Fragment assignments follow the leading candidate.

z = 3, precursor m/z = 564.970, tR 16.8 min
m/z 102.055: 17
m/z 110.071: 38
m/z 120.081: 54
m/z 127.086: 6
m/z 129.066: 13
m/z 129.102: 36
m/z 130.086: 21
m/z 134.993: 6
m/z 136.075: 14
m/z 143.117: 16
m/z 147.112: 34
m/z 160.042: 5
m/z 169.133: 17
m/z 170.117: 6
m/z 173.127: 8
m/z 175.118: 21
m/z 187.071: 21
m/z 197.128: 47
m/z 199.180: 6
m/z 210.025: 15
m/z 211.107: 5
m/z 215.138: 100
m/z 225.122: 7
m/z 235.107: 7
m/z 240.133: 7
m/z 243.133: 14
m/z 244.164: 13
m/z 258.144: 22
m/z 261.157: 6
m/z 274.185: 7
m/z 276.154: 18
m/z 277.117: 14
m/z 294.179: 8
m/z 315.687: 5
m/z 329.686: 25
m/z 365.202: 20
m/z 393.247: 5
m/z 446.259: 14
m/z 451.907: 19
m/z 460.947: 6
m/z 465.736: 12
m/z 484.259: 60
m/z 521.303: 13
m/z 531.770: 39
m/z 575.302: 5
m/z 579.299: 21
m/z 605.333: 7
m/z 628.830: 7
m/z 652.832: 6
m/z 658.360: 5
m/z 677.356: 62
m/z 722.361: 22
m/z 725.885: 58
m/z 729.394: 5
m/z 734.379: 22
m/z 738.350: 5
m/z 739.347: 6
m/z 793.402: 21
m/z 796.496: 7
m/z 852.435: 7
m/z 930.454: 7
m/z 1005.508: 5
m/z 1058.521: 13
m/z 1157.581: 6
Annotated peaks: {"102.055": "a1", "110.071": "imm. H", "120.081": "imm. F", "129.102": "y1-H2O", "130.086": "y1-NH3", "147.112": "y1", "169.133": "internal-PV-CO", "187.071": "internal-EG", "197.128": "internal-PV", "215.138": "a2", "225.122": "b2-H2O", "243.133": "b2", "258.144": "y2-H2O", "276.154": "y2", "277.117": "internal-FE", "294.179": "internal-PPV", "393.247": "internal-PPVV", "446.259": "y4", "451.907": "y12+++", "465.736": "y8++", "484.259": "y13+++", "521.303": "internal-PPVVQ", "575.302": "y5", "579.299": "y10++", "628.830": "y11++", "652.832": "b12++", "658.360": "internal-PPVVQH", "677.356": "y12++", "722.361": "y6", "725.885": "y13++", "793.402": "y7", "930.454": "y8", "1058.521": "y9", "1157.581": "y10"}
Peptide: EIPPVVQHAFEGIEK, confident
Modified residues: none
Molecular formula: C78H121N19O23
Calculated monoisotopic mass: 1691.8883 Da
Intensity explained: 72%
Cleavages seen: 13 of 14
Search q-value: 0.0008
From protein: SH3 domain-containing protein (DDB_G0271812, Q55AN3)
Location: 211-225
Organism: Dictyostelium discoideum
Observed mass: 1691.888 Da
Residues whose order the peaks leave open: E1-I2

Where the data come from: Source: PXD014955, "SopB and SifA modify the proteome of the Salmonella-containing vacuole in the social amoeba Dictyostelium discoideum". The study covers Dictyostelium discoideum and Salmonella enterica subsp. enterica serovar Typhimurium str. 14028S. The sample: fraction: gel slice 5. Digest: trypsin. Tandem mass spectra were obtained on Q Exactive by means of HCD fragmentation.